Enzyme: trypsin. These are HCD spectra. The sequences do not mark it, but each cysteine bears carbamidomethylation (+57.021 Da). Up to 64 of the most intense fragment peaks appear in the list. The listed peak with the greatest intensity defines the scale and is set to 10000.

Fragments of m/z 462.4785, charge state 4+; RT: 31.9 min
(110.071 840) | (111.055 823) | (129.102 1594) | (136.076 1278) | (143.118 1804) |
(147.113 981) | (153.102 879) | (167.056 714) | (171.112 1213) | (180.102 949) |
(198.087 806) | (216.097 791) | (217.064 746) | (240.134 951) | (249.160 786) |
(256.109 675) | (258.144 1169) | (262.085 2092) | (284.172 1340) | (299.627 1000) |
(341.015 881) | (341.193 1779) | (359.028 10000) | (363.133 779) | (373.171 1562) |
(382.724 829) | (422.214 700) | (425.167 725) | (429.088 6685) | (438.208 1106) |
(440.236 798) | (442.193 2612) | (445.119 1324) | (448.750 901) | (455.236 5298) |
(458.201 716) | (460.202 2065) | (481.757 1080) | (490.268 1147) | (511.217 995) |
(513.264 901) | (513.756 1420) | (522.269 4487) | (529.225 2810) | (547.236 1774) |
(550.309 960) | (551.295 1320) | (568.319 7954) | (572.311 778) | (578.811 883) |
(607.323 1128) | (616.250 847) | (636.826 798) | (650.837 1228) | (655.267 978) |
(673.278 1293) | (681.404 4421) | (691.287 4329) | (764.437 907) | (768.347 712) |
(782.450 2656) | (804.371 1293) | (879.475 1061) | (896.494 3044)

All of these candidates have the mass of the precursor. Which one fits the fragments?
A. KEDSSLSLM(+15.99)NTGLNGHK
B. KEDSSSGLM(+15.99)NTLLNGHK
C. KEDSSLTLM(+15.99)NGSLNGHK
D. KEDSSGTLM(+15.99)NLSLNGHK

Select B (KEDSSSGLM(+15.99)NTLLNGHK). In terms of matched b and y ions, the counts are 10 for A, 19 for B, 10 for C and 10 for D.

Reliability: almost certain
Annotated peaks: 147.113 -> y1, 284.172 -> y2, 341.193 -> y3, 455.236 -> y4, 568.319 -> y5, 681.404 -> y6, 782.450 -> y7, 896.494 -> y8, 448.750 -> y8^2, 522.269 -> y9^2, 578.811 -> y10^2, 607.323 -> y11^2, 650.837 -> y12^2, 258.144 -> b2, 373.171 -> b3, 460.202 -> b4, 547.236 -> b5, 691.287 -> b7, 804.371 -> b8, 129.102 -> y1-H2O, 438.208 -> y4-NH3, 551.295 -> y5-NH3, 764.437 -> y7-H2O, 382.724 -> y7-H2O^2, 879.475 -> y8-NH3, 440.236 -> y8-NH3^2, 490.268 -> y9-CH4SO^2, 513.264 -> y9-H2O^2, 513.756 -> y9-NH3^2, 240.134 -> b2-H2O, 442.193 -> b4-H2O, 529.225 -> b5-H2O, 616.250 -> b6-H2O, 673.278 -> b7-H2O, 143.118 -> internal GL-CO, 171.112 -> internal GL, 198.087 -> internal NT-H2O, 216.097 -> internal NT, 262.085 -> internal M(+15.99)N, 363.133 -> internal M(+15.99)NT, 422.214 -> internal LNGH, 110.071 -> imm(H)